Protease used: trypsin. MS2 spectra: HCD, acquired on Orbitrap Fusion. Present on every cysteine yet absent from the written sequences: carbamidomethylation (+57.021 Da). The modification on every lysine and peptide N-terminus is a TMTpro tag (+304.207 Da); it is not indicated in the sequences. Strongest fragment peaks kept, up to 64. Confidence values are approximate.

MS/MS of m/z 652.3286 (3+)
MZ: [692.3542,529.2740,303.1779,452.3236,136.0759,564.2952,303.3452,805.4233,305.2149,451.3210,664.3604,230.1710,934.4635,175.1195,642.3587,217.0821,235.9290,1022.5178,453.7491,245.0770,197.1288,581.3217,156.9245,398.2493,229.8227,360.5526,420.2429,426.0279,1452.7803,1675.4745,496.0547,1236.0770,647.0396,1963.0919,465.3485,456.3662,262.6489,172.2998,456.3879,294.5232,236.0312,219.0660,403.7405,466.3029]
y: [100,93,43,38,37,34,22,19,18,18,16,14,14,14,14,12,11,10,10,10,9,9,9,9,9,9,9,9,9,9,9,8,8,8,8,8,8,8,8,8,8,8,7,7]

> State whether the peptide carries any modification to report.
No reportable modification.

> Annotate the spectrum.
[(175.1195, "y1"), (303.1779, "y2"), (529.2740, "y4"), (642.3587, "y5"), (934.4635, "y7"), (420.2429, "b1"), (564.2952, "b3"), (692.3542, "b4"), (664.3604, "a4"), (217.0821, "internal TD"), (245.0770, "internal DE"), (136.0759, "immonium Y"), (305.2149, "cleaved tag")]

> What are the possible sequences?
DSGQLTDEYLPEQR, probability 99%

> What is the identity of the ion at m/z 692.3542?
What appears at m/z 692.3542 is b4, namely the first 4 residues (DSGQ), charge 1+.

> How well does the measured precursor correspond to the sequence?
The theoretical m/z is 652.3274, which gives an error of +1.8 ppm.

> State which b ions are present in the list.
b1, b3 and b4.